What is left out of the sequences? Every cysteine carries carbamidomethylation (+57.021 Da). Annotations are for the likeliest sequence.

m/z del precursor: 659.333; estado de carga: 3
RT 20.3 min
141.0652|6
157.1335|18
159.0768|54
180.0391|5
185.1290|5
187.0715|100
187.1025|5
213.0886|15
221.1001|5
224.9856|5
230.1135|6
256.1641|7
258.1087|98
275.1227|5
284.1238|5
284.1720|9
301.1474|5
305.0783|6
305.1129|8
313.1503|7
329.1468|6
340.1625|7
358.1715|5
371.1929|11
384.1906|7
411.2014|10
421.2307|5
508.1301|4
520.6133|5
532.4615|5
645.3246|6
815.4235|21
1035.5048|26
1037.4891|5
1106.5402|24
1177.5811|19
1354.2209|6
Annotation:
y2+: 284.1720
y3+: 421.2307
y5+: 645.3246
y7+: 815.4235
y9+: 1035.5048
y10+: 1106.5402
y11+: 1177.5811
b2+: 187.0715
b3+: 258.1087
b4+: 371.1929
a2+: 159.0768
a3+: 230.1135
AL-CO internal: 157.1335
AL internal: 185.1290
AAL internal: 256.1641
HH internal: 275.1227
First choice: DAALAAGTGAAAGYGLSHHHK 0.99
Matched intensity: 76% | Protein match: Uncharacterized protein (SMACR_06091, A0A8S8ZSS7) | Residues: 65-85 | Measured neutral mass: 1974.977 Da

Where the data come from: The biological source of the sample is Sordaria macrospora. Conditions of this sample: genotype: wild type; medium: SWG medium. The proteins were cleaved with trypsin. Fragment spectra were generated by HCD and measured on Q Exactive HF.